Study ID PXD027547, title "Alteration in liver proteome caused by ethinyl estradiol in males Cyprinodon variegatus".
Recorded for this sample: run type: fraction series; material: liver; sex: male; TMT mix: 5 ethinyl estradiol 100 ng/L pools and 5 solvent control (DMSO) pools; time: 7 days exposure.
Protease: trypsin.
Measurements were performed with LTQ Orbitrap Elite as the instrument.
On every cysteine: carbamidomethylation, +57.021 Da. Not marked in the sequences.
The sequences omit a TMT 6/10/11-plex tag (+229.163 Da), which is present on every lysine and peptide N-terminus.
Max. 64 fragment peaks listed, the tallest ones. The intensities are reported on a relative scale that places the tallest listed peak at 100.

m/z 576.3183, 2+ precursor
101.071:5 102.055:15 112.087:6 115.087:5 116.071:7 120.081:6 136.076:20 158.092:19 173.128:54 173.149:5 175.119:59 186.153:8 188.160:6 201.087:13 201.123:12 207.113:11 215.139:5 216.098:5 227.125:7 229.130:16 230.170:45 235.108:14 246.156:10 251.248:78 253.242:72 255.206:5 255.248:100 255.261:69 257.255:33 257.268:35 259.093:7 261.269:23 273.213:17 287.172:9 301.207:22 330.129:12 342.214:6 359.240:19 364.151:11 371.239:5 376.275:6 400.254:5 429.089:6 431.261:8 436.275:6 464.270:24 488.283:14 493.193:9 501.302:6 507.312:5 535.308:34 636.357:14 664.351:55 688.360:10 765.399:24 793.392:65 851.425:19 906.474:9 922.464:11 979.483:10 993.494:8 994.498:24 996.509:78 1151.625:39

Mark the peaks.
175.12 y1 +R
246.16 y2 +A
359.24 y3 +L
488.28 y4 +E
688.36 y6 +AE
851.43 y7 +Y
301.21 b1 +A
464.27 b2 +Y
535.31 b3 +A
664.35 b4 +E
793.39 b5 +E
906.47 b6 +L
158.09 y1-NH3
229.13 y2-NH3
342.21 y3-NH3
273.21 a1
436.28 a2
507.31 a3
636.36 a4
765.40 a5
1151.63 precursor
330.13 int AEE
364.15 int YAE
493.19 int YAEE
102.06 E immonium
112.09 R-NH3 immonium
136.08 Y immonium
230.17 cleaved tag

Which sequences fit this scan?
AYAEELAR
Certainty: almost certain
Other candidates: nothing close

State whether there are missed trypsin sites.
There are none.

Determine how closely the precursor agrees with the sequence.
The calculated m/z comes out at 576.3165, for an error of +3.1 ppm.

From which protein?
Hydroxysteroid (17-beta) dehydrogenase 12b (A0A3Q2CDU9), residues 19 to 26.

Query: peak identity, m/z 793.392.
The peak at m/z 793.392 comes from b5, that is, the first 5 residues (AYAEE), charge 1+.